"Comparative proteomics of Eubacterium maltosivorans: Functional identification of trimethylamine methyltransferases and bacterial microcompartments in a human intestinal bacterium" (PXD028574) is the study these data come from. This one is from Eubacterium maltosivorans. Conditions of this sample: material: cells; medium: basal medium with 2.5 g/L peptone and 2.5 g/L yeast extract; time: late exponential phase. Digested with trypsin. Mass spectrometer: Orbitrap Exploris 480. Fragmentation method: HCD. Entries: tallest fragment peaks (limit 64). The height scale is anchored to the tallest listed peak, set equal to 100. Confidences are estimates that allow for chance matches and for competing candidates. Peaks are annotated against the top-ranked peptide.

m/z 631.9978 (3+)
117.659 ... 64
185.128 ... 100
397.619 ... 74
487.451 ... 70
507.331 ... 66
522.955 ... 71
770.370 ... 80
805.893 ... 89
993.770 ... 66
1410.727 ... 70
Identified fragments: y13++ (770.370); y14++ +A (805.893); b2+ +AL (185.128)
Plausible peptides:
  ALVATDGDIQKAMEYLR: 60%
Measured neutral mass: 1892.972 Da